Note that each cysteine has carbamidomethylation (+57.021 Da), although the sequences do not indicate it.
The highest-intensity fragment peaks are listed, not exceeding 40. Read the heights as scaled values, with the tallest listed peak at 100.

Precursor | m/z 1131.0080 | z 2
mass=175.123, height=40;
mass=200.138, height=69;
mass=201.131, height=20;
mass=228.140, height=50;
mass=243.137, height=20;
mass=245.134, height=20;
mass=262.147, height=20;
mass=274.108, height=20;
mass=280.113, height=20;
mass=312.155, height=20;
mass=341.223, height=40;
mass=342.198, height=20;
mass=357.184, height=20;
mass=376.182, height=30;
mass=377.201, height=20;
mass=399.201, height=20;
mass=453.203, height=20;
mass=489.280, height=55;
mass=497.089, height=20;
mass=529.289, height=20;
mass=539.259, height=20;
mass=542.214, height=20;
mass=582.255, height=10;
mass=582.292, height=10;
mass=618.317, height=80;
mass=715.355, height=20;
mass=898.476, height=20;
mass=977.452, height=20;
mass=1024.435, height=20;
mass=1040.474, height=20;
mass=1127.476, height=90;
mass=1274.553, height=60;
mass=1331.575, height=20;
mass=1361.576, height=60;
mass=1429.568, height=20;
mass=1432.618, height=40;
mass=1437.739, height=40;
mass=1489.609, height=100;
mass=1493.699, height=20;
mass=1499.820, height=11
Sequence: NLIGGESTGASFSCFDEINSR
Confidence: 0.90
Formula: C94H145N27O36S
Theoretical neutral mass: 2260.0066 Da
Precursor error: -2.3 ppm
Matched intensity: 49%
Bond coverage: 9 of 20
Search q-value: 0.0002
Observed mass: 2260.001 Da
Order not fixed by the main ion series: N1-I3, G4-T8, S13-D16, I18-N19, S20-R21
Fragment ions:
a2: 200.14
y2: 262.15
b3: 341.22
y4: 489.28
y5: 618.32
y9: 1127.48
y10: 1274.55
y11: 1361.58
y12: 1432.62
y13: 1489.61

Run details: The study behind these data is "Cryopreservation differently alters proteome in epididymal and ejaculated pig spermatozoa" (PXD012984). The sample derives from Sus scrofa domesticus. Sperm pellets extracted in urea/thiourea/CHAPS buffer, cleaned by 1D SDS-PAGE, in-gel trypsin digestion; nanoLC C18 180 min gradient on TripleTOF 5600, data-dependent acquisition for the spectral library and SWATH for quantification. Recorded for this sample: material: spermatozoa. Proteins were digested with trypsin. MS instrument: TripleTOF 5600.